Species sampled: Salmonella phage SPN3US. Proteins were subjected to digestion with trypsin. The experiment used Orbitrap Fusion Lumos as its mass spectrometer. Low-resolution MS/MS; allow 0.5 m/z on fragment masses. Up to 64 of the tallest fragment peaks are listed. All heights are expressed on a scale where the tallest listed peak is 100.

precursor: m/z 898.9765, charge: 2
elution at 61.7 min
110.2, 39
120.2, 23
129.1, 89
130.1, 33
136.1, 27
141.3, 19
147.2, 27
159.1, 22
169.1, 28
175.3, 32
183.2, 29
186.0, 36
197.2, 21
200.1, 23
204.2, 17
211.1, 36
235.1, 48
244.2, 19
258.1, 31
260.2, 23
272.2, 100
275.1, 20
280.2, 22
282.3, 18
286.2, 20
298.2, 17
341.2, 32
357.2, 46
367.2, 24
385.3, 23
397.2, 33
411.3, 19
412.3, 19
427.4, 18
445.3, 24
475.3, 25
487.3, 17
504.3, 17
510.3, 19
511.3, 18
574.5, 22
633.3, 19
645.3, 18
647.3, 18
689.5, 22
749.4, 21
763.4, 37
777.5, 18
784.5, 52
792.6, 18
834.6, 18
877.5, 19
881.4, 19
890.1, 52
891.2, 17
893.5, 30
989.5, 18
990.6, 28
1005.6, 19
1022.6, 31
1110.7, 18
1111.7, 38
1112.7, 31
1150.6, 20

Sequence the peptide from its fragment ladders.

The uncharged mass of the precursor at m/z 898.9765 (2+) is 1795.938 Da.

y ions, from the C-terminus, starting at water plus a proton (19.018):
y1 147.2: +128.2 = K/Q
y2 260.2: +113.0 = L/I
y3 445.3: +185.1 = K(+57.02)
y4 574.5: +129.2 = E
y5 645.3: +70.8 = A
y6 792.6: +147.3 = F
y7 893.5: +100.9 = T
y8 1022.6: +129.1 = E
y9 1150.6: +128.0 = K/Q
Last y ion to MH+: 646.3 = a gap, not read here

Take a proton (1.007) as the start and read the b series from the N-terminus:
b? 272.2: +271.2 = a gap that may be D + R (this step gives no order)
b? 385.3: +113.1 = L/I
b? 647.3: +262.0 = a gap that may be D + F, or D + M(+15.99), or M + M, or V + Y (this step gives no order)
b? 1005.6: +358.3 = a gap, not read here

So far the sequence reads (271.2 Da)L(262.0 Da)(K/Q)ETFAEK[Carbamidomethyl]L(K/Q), with masses in place of the unread parts. Read L as L or I.

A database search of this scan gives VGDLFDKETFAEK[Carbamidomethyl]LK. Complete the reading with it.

VGD accounts for the 271.2 gap (calc. 271.117).
FD accounts for the 262.0 gap (calc. 262.095).
Its calculated mass is 1795.936 Da, and the precursor gives 1795.938.

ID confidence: 90%
Peak annotations: 120.2 is immonium F | 129.1 is a2+ | 147.2 is y1+ | 244.2 is a3+ | 260.2 is y2+ | 272.2 is b3+ | 357.2 is a4+ | 367.2 is b4-H2O+ | 385.3 is b4+ | 427.4 is y3-H2O+ | 445.3 is y3+ | 504.3 is a5+ | 574.5 is y4+ | 633.3 is y10++ | 645.3 is y5+ | 647.3 is b6+ | 763.4 is y12++ | 792.6 is y6+ | 890.1 is parent-H2O++ | 893.5 is y7+ | 1005.6 is b9+ | 1022.6 is y8+ | 1150.6 is y9+